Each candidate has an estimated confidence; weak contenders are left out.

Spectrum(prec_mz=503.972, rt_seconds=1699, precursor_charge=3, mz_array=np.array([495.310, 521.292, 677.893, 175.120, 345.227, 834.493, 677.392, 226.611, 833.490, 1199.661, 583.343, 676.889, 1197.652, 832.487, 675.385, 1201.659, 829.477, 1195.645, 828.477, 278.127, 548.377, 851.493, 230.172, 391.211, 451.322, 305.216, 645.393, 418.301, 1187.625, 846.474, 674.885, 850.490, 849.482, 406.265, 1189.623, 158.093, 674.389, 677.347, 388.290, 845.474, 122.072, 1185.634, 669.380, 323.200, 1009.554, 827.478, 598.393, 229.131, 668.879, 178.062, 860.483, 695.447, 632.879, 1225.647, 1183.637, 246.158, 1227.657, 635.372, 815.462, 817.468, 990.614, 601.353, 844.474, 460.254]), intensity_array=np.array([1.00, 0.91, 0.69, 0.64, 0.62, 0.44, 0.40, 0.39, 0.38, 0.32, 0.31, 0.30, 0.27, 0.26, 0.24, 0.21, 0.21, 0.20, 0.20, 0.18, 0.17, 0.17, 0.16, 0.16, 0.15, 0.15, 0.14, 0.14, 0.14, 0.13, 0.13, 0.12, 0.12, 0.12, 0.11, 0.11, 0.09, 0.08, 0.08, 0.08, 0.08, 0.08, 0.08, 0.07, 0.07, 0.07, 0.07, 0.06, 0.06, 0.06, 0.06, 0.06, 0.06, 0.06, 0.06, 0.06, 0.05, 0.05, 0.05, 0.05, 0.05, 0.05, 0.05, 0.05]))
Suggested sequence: (tmtpro)-TDPK(tmtpro)DVAR
Posterior probability: 0.99
Runners-up: nothing close
PTMs: a TMTpro tag on the N-terminus and a TMTpro tag on K4
Calculated monoisotopic mass: 1508.8808 Da
Bonds covered: 6 of 7
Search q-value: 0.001
From protein: Phosphoenolpyruvate carboxykinase [GTP], mitochondrial (Pck2, Q8BH04)
Location: 97-104
Organism: Mus musculus
Precursor neutral mass: 1508.894 Da
Matched peaks:
158.093	y1-NH3
175.120	y1
229.131	y2-NH3
246.158	y2
305.216	intact tag
345.227	y3
406.265	b1
460.254	y4
495.310	y6^2
521.292	b2
583.343	b5^2
632.879	b6^2
645.393	int(DPK(tmtpro))

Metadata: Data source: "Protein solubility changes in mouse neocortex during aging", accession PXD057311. The sample originates from Mus musculus. Sample conditions: run type: fraction series; material: neocortex; fraction: basic pH fraction 64. The proteins underwent trypsin digestion. The instrument in this experiment was Orbitrap Exploris 480; ions were fragmented by HCD.